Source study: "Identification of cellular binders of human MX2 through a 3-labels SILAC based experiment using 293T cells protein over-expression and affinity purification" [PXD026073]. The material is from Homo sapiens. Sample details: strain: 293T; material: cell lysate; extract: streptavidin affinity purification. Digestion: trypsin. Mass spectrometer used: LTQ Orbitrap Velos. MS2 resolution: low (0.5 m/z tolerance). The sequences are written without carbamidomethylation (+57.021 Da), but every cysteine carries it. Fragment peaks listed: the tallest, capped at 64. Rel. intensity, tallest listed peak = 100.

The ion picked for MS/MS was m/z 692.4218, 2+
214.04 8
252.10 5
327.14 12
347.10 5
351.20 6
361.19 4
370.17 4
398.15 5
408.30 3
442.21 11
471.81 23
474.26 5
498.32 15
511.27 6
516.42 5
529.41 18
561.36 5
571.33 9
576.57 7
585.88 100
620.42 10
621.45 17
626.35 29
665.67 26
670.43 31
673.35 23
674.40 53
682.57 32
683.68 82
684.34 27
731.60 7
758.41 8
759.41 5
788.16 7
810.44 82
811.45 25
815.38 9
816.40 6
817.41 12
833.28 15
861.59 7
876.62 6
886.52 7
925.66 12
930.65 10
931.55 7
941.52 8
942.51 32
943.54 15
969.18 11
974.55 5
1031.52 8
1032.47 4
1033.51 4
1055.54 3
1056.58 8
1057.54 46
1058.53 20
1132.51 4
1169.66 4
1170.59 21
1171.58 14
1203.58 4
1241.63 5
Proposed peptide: NVIDK[Label:2H(4)]LAQFVAR[Label:13C(6)]
Confidence: 0.99
Monoisotopic mass: 1382.8279 Da
Matched intensity: 64%
Backbone bonds with an ion: 9 of 11
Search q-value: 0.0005
Protein: Calcium homeostasis endoplasmic reticulum protein (CHERP, Q8IWX8)
Position in protein: 14-25
Order taken from the database: N1-V2, L6-A7
Fragment matches: 214.04 [b2]; 252.10 [y2]; 327.14 [b3]; 351.20 [y3]; 442.21 [b4]; 471.81 [y8^2+]; 498.32 [y4]; 529.41 [y9^2+]; 585.88 [y10^2+]; 626.35 [y5]; 670.43 [b6-NH3]; 683.68 [prec-H2O^2+]; 684.34 [prec-NH3^2+]; 758.41 [b7]; 759.41 [b7 13C]; 810.44 [y7]; 811.45 [y7 13C]; 886.52 [b8]; 942.51 [y8]; 943.54 [y8 13C]; 1033.51 [b9]; 1057.54 [y9]; 1058.53 [y9 13C]; 1132.51 [b10]; 1170.59 [y10]; 1171.58 [y10 13C]; 1203.58 [b11]